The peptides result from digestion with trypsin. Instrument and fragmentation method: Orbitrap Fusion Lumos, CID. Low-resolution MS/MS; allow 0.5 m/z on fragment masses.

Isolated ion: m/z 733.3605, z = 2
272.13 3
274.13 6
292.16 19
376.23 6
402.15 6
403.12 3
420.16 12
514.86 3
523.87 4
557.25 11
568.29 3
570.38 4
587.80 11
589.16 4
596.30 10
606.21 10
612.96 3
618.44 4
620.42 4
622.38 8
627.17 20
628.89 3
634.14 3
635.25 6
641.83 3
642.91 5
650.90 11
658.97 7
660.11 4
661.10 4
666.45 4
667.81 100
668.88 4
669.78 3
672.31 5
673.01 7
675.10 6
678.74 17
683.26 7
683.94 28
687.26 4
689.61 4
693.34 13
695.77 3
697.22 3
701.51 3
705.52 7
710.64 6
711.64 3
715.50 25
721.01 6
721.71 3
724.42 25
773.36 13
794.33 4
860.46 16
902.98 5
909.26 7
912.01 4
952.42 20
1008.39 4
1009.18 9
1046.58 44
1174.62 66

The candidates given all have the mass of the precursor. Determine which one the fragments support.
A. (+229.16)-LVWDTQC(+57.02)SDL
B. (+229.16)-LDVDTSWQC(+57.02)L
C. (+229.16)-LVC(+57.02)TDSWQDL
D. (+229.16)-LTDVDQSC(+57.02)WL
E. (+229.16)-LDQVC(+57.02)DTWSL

B: (+229.16)-LDVDTSWQC(+57.02)L. The b and y ion matches total 2 for A, 13 for B, 0 for C, 2 for D and 1 for E.

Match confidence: 0.99
Annotation: {"y2 +C(+57.02)L": 292.16, "y3 +Q": 420.16, "y4 +W": 606.21, "y5 +S": 693.34, "y6 +T": 794.33, "y8 +VD": 1008.39, "b3 +(+229.16)-LDV": 557.25, "b4 +D": 672.31, "b5 +T": 773.36, "b6 +S": 860.46, "b7 +W": 1046.58, "b8 +Q": 1174.62, "y2-H2O": 274.13, "y3-H2O": 402.15, "y4-NH3": 589.16, "parent-H2O(2+)": 724.42}